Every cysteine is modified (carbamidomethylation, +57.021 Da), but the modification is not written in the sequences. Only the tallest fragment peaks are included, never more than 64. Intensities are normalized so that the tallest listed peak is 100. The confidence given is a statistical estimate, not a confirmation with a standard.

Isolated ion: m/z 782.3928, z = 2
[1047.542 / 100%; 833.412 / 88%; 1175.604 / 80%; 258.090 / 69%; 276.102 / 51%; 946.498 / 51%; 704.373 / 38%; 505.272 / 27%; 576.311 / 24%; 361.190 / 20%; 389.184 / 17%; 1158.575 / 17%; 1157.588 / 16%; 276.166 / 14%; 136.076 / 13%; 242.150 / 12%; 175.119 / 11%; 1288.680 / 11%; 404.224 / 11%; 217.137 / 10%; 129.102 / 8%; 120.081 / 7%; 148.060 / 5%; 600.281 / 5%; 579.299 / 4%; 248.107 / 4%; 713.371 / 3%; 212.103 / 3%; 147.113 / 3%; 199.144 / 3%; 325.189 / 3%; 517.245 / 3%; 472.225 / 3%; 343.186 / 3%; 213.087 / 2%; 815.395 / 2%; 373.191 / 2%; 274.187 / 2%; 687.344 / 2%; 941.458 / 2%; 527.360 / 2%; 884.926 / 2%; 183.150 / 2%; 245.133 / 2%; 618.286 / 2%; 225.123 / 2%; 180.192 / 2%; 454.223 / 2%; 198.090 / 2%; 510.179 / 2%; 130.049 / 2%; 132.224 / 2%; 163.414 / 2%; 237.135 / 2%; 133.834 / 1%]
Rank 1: GSMIQTIEQATQTR
Est. probability: 0.99
Modifications: none; Elemental formula: C63H110N20O24S; Calculated monoisotopic mass: 1562.7723 Da; Precursor mass error: -0.8 ppm; Explained intensity: 90%; Bond coverage: 11 of 13; Source protein: Exosome complex RNA-binding protein (ecr, A0A060HLZ5); Protein positions: 107-120; Organism: Nitrososphaera viennensis; Residues whose order the peaks leave open: G1-M3
What each peak is:
- y1, 175.119
- y2, 276.166
- y3, 404.224
- y4, 505.272
- y5, 576.311
- y6, 704.373
- y7, 833.412
- y8, 946.498
- y9, 1047.542
- y10, 1175.604
- y11, 1288.680
- b3, 276.102
- b4, 389.184
- b5, 517.245
- b6, 618.286
- y6-NH3, 687.344
- y7-H2O, 815.395
- y10-H2O, 1157.588
- y10-NH3, 1158.575
- y10-H2O^2+, 579.299
- b3-H2O, 258.090
- b6-H2O, 600.281
- b7-H2O, 713.371
- a3, 248.107
- a4, 361.190
- int. MI-CO, 217.137
- int. IQ, 242.150
- int. MI, 245.133
- int. MIQ, 373.191

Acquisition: Organism of origin: Nitrososphaera viennensis EN76. Conditions of this sample: strain: EN76; material: cells; treatment: copper limitation (TETA chelator); time: 13 days; extract: TRIzol protein extract. Digestion: trypsin. The mass spectrometer was Q Exactive Plus. Charge deconvolution was applied to those fragments whose charge was readable.